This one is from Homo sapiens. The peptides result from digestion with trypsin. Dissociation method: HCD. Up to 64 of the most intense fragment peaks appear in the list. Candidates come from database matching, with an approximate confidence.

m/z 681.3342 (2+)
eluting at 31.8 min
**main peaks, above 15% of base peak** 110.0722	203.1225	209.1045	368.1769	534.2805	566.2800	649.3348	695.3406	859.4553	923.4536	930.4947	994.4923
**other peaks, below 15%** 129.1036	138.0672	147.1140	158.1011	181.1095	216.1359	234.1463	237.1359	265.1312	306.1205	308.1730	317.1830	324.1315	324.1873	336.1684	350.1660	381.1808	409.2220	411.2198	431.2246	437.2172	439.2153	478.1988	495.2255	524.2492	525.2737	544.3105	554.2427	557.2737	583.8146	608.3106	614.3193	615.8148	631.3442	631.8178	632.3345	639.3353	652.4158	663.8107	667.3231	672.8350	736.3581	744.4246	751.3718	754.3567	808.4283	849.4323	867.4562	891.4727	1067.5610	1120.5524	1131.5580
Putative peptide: MVHADISINM(ox)SK (prob. 99%)
Monoisotopic mass: 1360.6479 Da
Error: +4.4 ppm
Cleavages seen: 11 of 11
From protein: Ectodysplasin-A (EDA, Q92838)
Location: 364-375
Observed mass: 1360.654 Da
Peak identities:
- y10++, 566.2800
- y10-CH4SO++, 534.2805
- b3+, 368.1769
- y9+, 994.4923
- immonium H, 110.0722
- y8+, 923.4536
- y9-CH4SO+, 930.4947
- internal HA, 209.1045
- p-CH4SO++, 649.3348
- a2+, 203.1225
- y8-CH4SO+, 859.4553
- y6+, 695.3406
- b3-H2O+, 350.1660
- y4+, 495.2255
- b5+, 554.2427
- internal HAD, 324.1315
- y10-H2O++, 557.2737
- y6-CH4SO+, 631.3442
- b4+, 439.2153
- y7+, 808.4283
- b6+, 667.3231
- y10+, 1131.5580
- y2+, 234.1463
- y11++, 615.8148
- y7-CH4SO+, 744.4246
- y4-CH4SO+, 431.2246
- y3+, 381.1808
- y10-CH4SO+, 1067.5610
- internal HA-CO, 181.1095
- internal HADI, 437.2172
- internal VH, 237.1359
- y1-H2O+, 129.1036
- b7+, 754.3567
- a4+, 411.2198
- y3-CH4SO+, 317.1830
- y5+, 608.3106
- y11-CH4SO++, 583.8146
- a6+, 639.3353
- y1+, 147.1140
- b8-H2O+, 849.4323
- y2-H2O+, 216.1359
- y5-CH4SO+, 544.3105
- internal VHA, 308.1730
- y4-NH3+, 478.1988